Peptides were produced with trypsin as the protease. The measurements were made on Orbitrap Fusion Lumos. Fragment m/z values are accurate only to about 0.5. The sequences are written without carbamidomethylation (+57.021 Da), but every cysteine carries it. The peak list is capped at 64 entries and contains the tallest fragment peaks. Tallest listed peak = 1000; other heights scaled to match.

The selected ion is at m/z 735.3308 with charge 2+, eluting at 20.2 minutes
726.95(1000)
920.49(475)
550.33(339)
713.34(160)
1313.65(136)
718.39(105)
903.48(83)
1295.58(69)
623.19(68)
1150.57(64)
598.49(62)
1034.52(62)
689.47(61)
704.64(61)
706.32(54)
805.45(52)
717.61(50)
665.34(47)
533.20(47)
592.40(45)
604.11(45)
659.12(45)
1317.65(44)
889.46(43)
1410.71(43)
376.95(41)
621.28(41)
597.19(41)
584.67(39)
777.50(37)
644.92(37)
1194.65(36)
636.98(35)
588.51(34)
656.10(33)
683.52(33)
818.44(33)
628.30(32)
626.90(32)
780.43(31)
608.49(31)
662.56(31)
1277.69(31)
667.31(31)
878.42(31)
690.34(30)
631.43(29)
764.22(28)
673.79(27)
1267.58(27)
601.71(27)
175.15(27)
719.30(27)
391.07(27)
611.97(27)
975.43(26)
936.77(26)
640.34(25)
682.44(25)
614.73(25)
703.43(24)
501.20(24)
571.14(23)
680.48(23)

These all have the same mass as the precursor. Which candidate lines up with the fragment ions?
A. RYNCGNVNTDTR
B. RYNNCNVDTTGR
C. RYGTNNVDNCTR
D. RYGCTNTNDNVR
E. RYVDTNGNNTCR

C.

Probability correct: 99%
Identified fragments: y1 175.15; y4-NH3 533.20; y4 550.33; b5 592.40; y5 665.34; b6 706.32; a7 777.50; b7 805.45; y7 878.42; b8-NH3 903.48; b8 920.49; y8-NH3 975.43; b9 1034.52; y10 1150.57; b10 1194.65; a11 1267.58; b11-H2O 1277.69; y11 1313.65